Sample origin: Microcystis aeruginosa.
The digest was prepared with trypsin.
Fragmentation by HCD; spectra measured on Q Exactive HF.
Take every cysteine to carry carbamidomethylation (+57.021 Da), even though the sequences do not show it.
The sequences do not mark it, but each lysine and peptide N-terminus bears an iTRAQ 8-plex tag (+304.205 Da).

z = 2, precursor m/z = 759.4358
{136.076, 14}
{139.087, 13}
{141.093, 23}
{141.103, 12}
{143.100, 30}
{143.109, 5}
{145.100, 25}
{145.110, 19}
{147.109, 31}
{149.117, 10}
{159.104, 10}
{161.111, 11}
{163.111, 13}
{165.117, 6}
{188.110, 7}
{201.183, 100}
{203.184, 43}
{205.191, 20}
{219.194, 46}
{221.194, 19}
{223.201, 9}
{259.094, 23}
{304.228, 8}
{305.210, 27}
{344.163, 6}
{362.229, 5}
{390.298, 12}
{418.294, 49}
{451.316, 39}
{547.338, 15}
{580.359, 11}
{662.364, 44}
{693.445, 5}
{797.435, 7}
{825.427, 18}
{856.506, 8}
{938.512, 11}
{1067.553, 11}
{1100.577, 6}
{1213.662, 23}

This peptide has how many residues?
Peptide length = 7 residues.

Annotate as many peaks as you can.
136.08 immonium Y; 305.21 intact tag; 390.30 a1; 418.29 b1; 451.32 y1; 547.34 b2; 580.36 y2; 662.36 b3; 693.45 y3; 797.44 a4; 825.43 b4; 856.51 y4; 938.51 b5; 1067.55 b6; 1100.58 y6

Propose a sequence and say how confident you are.
IEDYLEK (confidence 99%)

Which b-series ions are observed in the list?
b1, b2, b3, b4, b5 and b6.